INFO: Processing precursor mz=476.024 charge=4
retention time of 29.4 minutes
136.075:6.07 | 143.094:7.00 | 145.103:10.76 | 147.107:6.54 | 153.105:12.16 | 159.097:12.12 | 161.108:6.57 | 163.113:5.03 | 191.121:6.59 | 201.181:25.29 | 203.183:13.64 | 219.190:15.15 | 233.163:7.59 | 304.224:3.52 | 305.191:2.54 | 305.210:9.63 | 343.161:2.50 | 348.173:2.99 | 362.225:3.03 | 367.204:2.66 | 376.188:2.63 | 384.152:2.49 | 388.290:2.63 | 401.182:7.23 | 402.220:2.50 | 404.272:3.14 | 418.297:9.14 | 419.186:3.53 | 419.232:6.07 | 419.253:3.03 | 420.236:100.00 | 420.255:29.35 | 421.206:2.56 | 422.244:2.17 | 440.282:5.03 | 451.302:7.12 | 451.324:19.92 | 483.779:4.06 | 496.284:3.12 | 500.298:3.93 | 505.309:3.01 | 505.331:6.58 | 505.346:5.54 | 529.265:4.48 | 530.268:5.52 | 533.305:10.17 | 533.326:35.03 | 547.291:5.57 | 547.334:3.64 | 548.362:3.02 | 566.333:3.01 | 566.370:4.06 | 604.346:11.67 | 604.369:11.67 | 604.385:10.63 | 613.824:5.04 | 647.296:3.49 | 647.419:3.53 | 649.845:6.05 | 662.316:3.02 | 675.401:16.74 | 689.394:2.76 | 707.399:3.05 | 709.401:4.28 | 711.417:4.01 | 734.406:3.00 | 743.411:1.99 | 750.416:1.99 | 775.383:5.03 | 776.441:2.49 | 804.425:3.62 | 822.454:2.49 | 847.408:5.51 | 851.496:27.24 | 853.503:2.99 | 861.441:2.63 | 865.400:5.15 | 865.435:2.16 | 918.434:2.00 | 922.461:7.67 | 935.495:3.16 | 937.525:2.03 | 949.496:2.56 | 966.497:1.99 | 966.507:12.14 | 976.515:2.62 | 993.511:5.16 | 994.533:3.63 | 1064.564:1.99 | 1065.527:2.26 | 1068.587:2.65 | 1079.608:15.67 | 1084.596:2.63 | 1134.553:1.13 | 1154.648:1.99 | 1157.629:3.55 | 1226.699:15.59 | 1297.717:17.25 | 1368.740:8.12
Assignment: [iTRAQ8plex]-DIAAFLDERDK[iTRAQ8plex]
Estimated probability: 99%
Other contenders: n/a
Modified residues: an iTRAQ 8-plex tag on the N-terminus and an iTRAQ 8-plex tag on K11
Cleavages seen: 8 of 10
Protein match: Elongation factor Ts, mitochondrial (EFTS, A0A444YZQ9)
Protein positions: 361-371
Fragment annotation:
mz,ion
376.188,internal FLD
401.182,internal DER
420.236,b1
451.324,y1
505.331,a2
533.326,b2
604.369,b3
675.401,b4
822.454,b5
851.496,y4
949.496,y5-17
966.507,y5
1079.608,y6
1297.717,y8
1368.740,y9

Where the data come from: Derived from Arachis hypogaea. Experimental condition: run type: fraction series; material: shell; extract: high-pH reversed-phase peptide fraction; itraq channels: mixed treatment conditions. Cleavage enzyme: trypsin. Recorded on TripleTOF 5600.